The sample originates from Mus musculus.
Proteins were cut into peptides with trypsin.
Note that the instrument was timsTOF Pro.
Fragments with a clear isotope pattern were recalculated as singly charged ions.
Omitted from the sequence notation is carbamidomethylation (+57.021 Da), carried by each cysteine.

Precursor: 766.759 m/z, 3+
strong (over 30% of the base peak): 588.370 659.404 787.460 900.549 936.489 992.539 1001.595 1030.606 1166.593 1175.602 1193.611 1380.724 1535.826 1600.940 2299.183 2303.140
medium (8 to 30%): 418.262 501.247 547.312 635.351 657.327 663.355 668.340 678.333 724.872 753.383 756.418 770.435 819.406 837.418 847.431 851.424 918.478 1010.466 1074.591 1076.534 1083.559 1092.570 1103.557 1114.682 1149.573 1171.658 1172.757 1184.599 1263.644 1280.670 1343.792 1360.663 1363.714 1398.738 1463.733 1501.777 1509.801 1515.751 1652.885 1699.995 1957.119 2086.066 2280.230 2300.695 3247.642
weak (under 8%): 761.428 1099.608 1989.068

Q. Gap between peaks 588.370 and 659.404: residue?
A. Spacing 71.034 -> alanine (A), residue mass 71.037.

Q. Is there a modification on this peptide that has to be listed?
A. No.

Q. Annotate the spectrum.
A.
418.262 → y4
588.370 → y6 +GL
659.404 → y7 +A
787.460 → y8 +Q
900.549 → y9 +L
1001.595 → y10 +T
1114.682 → y11 +L
663.355 → b6
837.418 → b8 +SS
936.489 → b9 +V
1083.559 → b10 +F
1184.599 → b11 +T
1398.738 → b13 +LT
756.418 → b14 2+ +L
770.435 → y8-NH3
819.406 → b8-H2O
918.478 → b9-H2O
1166.593 → b11-H2O
1280.670 → b12-NH3
1380.724 → b13-H2O

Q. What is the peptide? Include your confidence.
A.
- LHQLGNSSVFTLTLQAGLSAIK | probable

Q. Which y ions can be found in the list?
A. y4, y6, y7, y8, y9, y10 and y11.